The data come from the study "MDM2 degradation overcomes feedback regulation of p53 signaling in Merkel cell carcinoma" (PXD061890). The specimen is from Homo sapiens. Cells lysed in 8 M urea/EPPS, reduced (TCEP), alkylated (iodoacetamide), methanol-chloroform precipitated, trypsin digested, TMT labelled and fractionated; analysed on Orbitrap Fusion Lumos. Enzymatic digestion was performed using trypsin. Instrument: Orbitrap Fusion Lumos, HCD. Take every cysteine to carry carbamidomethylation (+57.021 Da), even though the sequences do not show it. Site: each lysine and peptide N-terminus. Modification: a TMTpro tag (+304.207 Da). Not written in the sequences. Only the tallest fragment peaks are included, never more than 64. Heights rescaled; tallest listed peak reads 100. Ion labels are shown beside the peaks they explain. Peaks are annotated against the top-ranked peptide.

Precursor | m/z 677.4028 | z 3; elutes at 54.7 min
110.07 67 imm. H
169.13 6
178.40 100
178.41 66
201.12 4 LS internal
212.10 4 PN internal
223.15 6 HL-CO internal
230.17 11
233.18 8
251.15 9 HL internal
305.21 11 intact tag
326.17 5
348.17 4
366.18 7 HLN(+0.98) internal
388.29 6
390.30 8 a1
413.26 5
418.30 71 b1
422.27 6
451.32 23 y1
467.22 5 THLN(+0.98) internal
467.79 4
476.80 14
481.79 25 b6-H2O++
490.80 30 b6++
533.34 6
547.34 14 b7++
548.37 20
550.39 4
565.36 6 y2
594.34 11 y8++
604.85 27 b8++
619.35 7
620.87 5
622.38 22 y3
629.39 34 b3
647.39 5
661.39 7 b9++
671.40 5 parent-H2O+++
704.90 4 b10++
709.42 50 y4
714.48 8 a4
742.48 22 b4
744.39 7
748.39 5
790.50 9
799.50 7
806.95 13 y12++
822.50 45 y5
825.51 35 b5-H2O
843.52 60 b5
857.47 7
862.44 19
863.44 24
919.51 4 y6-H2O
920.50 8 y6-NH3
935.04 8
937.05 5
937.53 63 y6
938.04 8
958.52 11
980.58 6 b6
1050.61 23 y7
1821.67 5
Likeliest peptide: LPNLTHLN(+0.98)LSGNK
Probability: 0.99
Modifications: deamidation on N8
Molecular formula: C78[13C]14H154N20[15N]4O26
Monoisotopic mass: 2029.1817 Da
Error: +2.4 ppm
Share of listed intensity explained: 65%
Backbone bonds with an ion: 11 of 12
Protein match: Acidic leucine-rich nuclear phosphoprotein 32 family member B (ANP32B, Q92688)
Neutral mass: 2029.187 Da